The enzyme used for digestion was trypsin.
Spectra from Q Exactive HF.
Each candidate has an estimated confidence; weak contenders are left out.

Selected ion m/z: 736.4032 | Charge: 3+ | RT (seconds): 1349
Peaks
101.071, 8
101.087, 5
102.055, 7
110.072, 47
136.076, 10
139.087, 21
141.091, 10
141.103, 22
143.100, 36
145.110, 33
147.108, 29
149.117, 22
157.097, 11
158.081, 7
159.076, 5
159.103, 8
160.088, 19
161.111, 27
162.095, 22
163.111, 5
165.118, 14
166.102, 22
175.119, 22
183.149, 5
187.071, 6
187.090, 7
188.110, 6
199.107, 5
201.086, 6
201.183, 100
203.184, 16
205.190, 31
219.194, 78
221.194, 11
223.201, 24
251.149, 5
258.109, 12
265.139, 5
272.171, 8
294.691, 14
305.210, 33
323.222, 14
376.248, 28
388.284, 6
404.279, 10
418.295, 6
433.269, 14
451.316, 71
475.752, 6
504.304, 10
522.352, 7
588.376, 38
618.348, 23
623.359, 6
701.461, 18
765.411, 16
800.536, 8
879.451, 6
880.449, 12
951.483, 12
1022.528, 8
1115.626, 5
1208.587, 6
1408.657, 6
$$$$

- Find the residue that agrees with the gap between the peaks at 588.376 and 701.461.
  Peak-to-peak difference 113.085; matches leucine or isoleucine (L/I), residue mass 113.084.

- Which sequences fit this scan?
  [iTRAQ8plex]-AGANFNAAADAEVLHK[iTRAQ8plex]
Conf.: 0.99

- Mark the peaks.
  102.055 is immonium E, 110.072 is immonium H, 258.109 is int(AAD), 294.691 is y2 2+, 305.210 is whole tag, 376.248 is b1, 433.269 is b2, 451.316 is y1, 504.304 is b3, 588.376 is y2, 618.348 is b4, 701.461 is y3, 765.411 is b5, 800.536 is y4, 879.451 is b6, 1115.626 is y7

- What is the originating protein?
  Annexin (A0A3Q1G655), residues 11 to 26.